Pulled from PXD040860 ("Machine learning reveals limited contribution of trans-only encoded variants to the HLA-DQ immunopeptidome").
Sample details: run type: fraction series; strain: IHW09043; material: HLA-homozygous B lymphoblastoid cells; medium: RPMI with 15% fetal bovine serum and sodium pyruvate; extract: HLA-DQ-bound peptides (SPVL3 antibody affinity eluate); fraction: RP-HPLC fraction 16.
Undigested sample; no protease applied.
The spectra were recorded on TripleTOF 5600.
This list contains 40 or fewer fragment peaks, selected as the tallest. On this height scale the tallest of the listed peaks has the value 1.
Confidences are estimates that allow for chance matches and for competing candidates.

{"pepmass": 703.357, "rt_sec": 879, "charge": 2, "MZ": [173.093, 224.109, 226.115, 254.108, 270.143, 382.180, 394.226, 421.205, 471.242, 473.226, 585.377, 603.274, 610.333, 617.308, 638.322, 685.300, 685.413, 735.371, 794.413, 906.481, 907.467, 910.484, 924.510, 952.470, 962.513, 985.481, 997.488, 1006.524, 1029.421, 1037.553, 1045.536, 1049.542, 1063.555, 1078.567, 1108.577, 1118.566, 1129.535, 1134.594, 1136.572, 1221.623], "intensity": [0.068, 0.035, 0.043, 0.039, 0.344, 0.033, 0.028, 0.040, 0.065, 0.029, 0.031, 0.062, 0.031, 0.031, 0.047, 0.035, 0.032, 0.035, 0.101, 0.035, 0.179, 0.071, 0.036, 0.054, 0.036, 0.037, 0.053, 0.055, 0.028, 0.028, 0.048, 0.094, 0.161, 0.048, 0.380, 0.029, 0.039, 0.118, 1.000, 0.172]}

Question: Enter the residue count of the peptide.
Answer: It contains 15 residues.

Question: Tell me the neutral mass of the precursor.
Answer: 1404.699 Da, which is the difference m/z − 1.00728 multiplied by 2.

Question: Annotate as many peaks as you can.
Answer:
- y2, 173.09
- y3, 270.14
- y9, 907.47
- y10, 1006.52
- y11, 1063.56
- y12, 1134.59
- y13, 1221.62
- b10, 910.48
- b12, 1136.57
- b13++, 617.31
- y11-H2O, 1045.54
- b5-H2O, 382.18
- b8-NH3, 735.37
- b12-H2O, 1118.57
- a12, 1108.58
- internal-PEPP, 421.21
- internal-PRASPE, 638.32

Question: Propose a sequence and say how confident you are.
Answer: SPSAGVPRASPEPPG
Confidence: 99%